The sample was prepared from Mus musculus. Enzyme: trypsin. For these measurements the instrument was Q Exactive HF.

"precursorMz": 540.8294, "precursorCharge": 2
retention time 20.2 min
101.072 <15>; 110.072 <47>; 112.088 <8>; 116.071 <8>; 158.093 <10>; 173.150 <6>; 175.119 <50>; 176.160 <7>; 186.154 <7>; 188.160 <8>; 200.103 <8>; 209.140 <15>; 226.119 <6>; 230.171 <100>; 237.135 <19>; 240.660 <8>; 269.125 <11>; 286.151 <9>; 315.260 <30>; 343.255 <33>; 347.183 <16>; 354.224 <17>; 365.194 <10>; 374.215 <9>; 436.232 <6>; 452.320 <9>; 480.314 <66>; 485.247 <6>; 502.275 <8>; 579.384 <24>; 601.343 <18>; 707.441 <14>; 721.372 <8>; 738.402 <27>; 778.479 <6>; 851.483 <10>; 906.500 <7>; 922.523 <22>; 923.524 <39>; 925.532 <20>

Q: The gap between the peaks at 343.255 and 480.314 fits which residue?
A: Peak-to-peak difference 137.059; matches histidine (H), residue mass 137.059.

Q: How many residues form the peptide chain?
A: 7 residues long.

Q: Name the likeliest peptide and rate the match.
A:
* [TMT6plex]-IHVQAQR, 99%

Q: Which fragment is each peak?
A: y1 = 175.119; y3 = 374.215; y4 = 502.275; y5 = 601.343; y6 = 738.402; b1 = 343.255; b2 = 480.314; b3 = 579.384; b4 = 707.441; b4^2+ = 354.224; b5 = 778.479; y1-17 = 158.093; y2-17 = 286.151; y4-17 = 485.247; y6-17 = 721.372; a1 = 315.260; a2 = 452.320; internal QA = 200.103; internal HV-28 = 209.140; internal HV = 237.135; internal HVQ = 365.194; internal HVQA = 436.232; imm Q = 101.072; imm H = 110.072; imm R-17 = 112.088; whole tag = 230.171

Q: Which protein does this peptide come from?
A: SRA stem-loop-interacting RNA-binding protein, mitochondrial (Slirp, Q9D8T7), residues 89 to 95.

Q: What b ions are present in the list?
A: b1, b2, b3, b4 and b5.

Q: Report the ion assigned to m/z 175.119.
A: The ion observed at m/z 175.119 is y1. It represents the last residue (R), charge 1+.

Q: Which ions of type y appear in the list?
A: y1, y3, y4, y5 and y6.